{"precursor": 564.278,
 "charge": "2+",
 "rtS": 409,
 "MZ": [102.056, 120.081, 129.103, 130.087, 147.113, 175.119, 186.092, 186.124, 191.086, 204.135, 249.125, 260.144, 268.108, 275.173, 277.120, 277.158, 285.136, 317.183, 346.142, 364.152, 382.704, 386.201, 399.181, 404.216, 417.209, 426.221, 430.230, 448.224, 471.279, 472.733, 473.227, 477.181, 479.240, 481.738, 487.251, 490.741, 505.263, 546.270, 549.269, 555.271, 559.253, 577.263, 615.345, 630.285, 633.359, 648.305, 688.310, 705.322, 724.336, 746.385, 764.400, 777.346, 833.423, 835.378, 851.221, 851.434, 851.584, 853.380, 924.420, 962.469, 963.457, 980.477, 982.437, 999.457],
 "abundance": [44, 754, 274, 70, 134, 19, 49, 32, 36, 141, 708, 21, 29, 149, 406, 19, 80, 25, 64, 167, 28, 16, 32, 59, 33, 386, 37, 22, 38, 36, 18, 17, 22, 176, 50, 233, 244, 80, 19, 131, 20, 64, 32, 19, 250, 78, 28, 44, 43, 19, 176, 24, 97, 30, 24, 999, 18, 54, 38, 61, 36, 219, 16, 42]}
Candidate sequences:
#1 FESMKTEAGK 99%
Mods: none; Molecular formula: C48H78N12O17S; Intensity explained: 87%; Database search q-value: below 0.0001; Taxon: Acididesulfobacillus acetoxydans; Precursor neutral mass: 1126.541 Da
Fragment matches:
147.113 y(1)
204.135 y(2)
275.173 y(3)
404.216 y(4)
505.263 y(5)
633.359 y(6)
317.183 y(6)++
764.400 y(7)
382.704 y(7)++
851.434 y(8)
426.221 y(8)++
980.477 y(9)
490.741 y(9)++
277.120 b(2)
364.152 b(3)
724.336 b(6)
853.380 b(7)
924.420 b(8)
129.103 y(1)-H2O
130.087 y(1)-NH3
186.124 y(2)-H2O
386.201 y(4)-H2O
487.251 y(5)-H2O
615.345 y(6)-H2O
746.385 y(7)-H2O
833.423 y(8)-H2O
962.469 y(9)-H2O
963.457 y(9)-NH3
481.738 y(9)-H2O++
346.142 b(3)-H2O
477.181 b(4)-H2O
249.125 a(2)
555.271 precursor-H2O++
260.144 int(MK)
430.230 int(KTEA)
448.224 int(SMKT)
102.056 imm E
120.081 imm F

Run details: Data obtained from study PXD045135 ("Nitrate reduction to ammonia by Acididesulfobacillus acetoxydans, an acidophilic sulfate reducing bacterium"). The sample was taken from Acididesulfobacillus acetoxydans. The sample: strain: DSM 29876; material: cells; medium: anoxic basal medium with glycerol and yeast extract; time: mid-exponential phase; treatment: nitrate as electron acceptor (20 mM nitrate). The digest was prepared with trypsin. How were the spectra acquired? On Orbitrap Exploris 480, using HCD.